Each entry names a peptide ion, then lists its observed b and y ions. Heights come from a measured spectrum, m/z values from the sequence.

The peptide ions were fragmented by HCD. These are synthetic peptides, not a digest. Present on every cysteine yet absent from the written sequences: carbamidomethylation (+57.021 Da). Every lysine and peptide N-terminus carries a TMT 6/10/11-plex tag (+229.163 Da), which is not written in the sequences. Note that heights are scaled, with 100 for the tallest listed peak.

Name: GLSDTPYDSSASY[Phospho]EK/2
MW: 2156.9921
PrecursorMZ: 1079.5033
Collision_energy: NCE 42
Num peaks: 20
287.192 36 b1
376.276 33 y1
400.276 21 b2
487.308 18 b3
505.318 15 y2
602.335 100 b4
703.382 19 b5
748.348 5 y3
800.435 1 b6
835.380 9 y4
906.417 5 y5
963.498 3 b7
993.449 4 y6
1078.525 12 b8
1080.481 7 y7
1165.557 2 b9
1195.508 2 y8
1252.589 2 b10
1410.659 1 b12
1455.624 2 y10

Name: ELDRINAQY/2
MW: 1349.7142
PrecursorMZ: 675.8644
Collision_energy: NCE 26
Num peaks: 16
182.081 4 y1
310.140 7 y2
359.213 14 b1
372.216 8 b4²⁺
472.297 7 b2
485.780 9 b6²⁺
521.298 17 b7²⁺
585.327 100 b8²⁺
587.324 51 b3
743.425 4 b4
764.405 57 y6
879.432 6 y7
970.552 4 b6
992.516 22 y8
1041.589 9 b7
1169.648 3 b8

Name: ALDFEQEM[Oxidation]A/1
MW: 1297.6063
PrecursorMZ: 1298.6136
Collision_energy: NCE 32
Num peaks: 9
237.090 2 y2
301.207 28 b1
414.291 24 b2
529.318 100 b3
676.387 25 b4
805.429 47 b5
933.488 30 b6
1062.531 32 b7
1209.566 2 b8

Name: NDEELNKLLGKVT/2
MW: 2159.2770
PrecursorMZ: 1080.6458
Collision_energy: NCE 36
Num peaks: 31
344.213 16 b1
459.240 54 b2
576.392 14 y3
588.283 21 b3
608.923 7 y7²⁺
633.413 43 y4
651.359 16 b7²⁺
665.945 5 y8²⁺
707.901 20 b8²⁺
717.325 28 b4
722.487 15 y9²⁺
746.497 23 y5
764.443 15 b9²⁺
787.008 8 y10²⁺
792.953 7 b10²⁺
830.409 16 b5
851.529 27 y11²⁺
859.581 20 y6
909.043 7 y12²⁺
944.452 15 b6
971.582 100 b11²⁺
1021.117 40 b12²⁺
1216.839 7 y7
1301.710 23 b7
1330.882 10 y8
1414.794 18 b8
1443.966 6 y9
1527.878 14 b9
1573.009 4 y10
1584.900 7 b10
1702.052 6 y11

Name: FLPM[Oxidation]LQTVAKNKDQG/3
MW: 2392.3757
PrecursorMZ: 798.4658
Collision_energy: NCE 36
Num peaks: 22
377.239 92 b1
490.323 100 b2
574.345 6 y6²⁺
587.375 4 b3
609.864 12 y7²⁺
659.398 17 y8²⁺
676.383 8 y4
709.922 9 y9²⁺
734.411 12 b4
773.951 10 y10²⁺
790.426 23 y5
802.486 3 b10²⁺
830.493 12 y11²⁺
847.495 4 b5
859.507 3 b11²⁺
952.537 12 y13²⁺
975.553 3 b6
1009.079 3 y14²⁺
1147.684 6 y6
1218.721 13 y7
1317.789 6 y8
1418.837 5 y9

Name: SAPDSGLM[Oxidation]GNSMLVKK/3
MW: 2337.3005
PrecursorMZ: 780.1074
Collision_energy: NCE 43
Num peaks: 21
317.202 100 b1
367.270 9 y2²⁺
376.276 89 y1
388.239 95 b2
416.805 10 y3²⁺
473.347 13 y4²⁺
538.867 11 y5²⁺
582.383 6 y6²⁺
600.319 62 b4
639.404 3 y7²⁺
667.915 11 y8²⁺
687.351 15 b5
733.534 33 y2
744.373 60 b6
832.602 17 y3
857.457 25 b7
945.686 10 y4
1004.492 2 b8
1076.727 3 y5
1163.759 4 y6
1334.823 5 y8

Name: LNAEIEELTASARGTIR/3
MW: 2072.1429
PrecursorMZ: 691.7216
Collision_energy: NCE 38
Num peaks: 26
175.119 100 y1
288.203 5 y2
337.209 6 y6²⁺
343.254 38 b1
380.725 5 y7²⁺
416.243 9 y8²⁺
446.272 21 y4
457.297 19 b2
523.309 51 y10²⁺
528.334 25 b3
587.831 36 y11²⁺
652.352 11 y12²⁺
657.377 93 b4
708.894 32 y13²⁺
770.461 53 b5
773.415 13 y14²⁺
808.934 22 y15²⁺
814.446 49 b13²⁺
831.480 8 y8
865.955 46 y16²⁺
893.481 25 b15²⁺
899.504 53 b6
932.527 9 y9
950.023 35 b16²⁺
1028.546 71 b7
1141.630 5 b8